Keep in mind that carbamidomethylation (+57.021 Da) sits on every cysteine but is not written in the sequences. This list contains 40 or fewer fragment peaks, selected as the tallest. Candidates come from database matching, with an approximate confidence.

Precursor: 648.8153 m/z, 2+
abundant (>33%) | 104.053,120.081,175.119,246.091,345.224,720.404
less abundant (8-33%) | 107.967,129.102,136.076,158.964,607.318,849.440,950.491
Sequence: MNTTEIFDGIR
Match probability: 99%
Modifications: none; Molecular formula: C55H89N15O19S; Theoretical neutral mass: 1295.6180 Da; Precursor mass error: -1.5 ppm; Share of listed intensity explained: 81%; Cleavages seen: 7 of 10; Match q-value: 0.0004; Organism: Rattus norvegicus; Observed mass: 1295.616 Da
Identified fragments:
y1: 175.12
y3: 345.22
y5: 607.32
y6: 720.40
y7: 849.44
y8: 950.49
b2: 246.09
imm(M): 104.05
imm(F): 120.08

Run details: Derived from Rattus norvegicus. The sample: method: nanoLC-MS/MS, data-dependent acquisition, label-free. For digestion, trypsin was used.